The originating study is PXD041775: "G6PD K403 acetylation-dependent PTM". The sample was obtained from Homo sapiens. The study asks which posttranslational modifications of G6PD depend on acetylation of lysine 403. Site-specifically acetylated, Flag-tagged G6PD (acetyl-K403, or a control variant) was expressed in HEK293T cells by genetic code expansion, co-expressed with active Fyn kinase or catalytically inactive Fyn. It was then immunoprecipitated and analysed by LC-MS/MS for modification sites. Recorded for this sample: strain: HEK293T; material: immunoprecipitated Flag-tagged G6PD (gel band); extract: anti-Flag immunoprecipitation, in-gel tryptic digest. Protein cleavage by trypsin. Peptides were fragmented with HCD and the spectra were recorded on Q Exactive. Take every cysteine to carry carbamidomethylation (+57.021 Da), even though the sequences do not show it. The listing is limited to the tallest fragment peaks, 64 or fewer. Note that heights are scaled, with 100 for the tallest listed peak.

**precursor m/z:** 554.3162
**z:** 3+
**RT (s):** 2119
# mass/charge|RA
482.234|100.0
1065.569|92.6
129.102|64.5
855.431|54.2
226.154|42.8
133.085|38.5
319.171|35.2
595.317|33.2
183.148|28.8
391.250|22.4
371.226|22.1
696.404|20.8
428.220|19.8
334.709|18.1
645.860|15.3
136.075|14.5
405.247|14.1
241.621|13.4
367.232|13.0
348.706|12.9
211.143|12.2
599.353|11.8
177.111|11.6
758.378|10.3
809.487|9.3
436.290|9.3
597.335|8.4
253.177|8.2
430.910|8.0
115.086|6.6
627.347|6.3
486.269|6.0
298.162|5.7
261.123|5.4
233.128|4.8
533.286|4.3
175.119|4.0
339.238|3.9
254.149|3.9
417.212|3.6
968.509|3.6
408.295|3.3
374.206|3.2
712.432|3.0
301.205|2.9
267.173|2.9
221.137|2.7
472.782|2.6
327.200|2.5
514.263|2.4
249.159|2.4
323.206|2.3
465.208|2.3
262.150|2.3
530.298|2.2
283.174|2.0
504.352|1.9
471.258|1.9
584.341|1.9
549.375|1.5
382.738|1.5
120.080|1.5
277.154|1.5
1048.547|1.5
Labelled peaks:
y(4): 482.234
y(9): 1065.569
y(7): 855.431
KP internal: 226.154
y(3): 319.171
y(5): 595.317
PI-CO internal: 183.148
b(3): 371.226
PKPIPY internal: 696.404
y(7)++: 428.220
y(11)++: 645.860
imm(Y): 136.075
y(4)++: 241.621
PI internal: 211.143
b(3)-H2O++: 177.111
y(6): 758.378
PKPI internal: 436.290
y(10)++: 597.335
y(11)+++: 430.910
y(5)++: 298.162
PY internal: 261.123
PY-CO internal: 233.128
y(9)++: 533.286
y(1): 175.119
KPI internal: 339.238
y(8): 968.509
IPY internal: 374.206
YI-CO internal: 249.159
PKP internal: 323.206
y(4)-NH3: 465.208
y(2): 262.150
PIPY internal: 471.258
PIPYI internal: 584.341
YI internal: 277.154
y(9)-NH3: 1048.547
Peptide call: LEKPKPIPYIYGSR
Reliability: almost certain, 99%
PTMs: none
Precursor mass error: -4.8 ppm
Share of listed intensity explained: 69%
Backbone bonds with an ion: 11 of 13
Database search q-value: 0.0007
From protein: Glucose-6-phosphate 1-dehydrogenase (G6PD, P11413)
Organism: Homo sapiens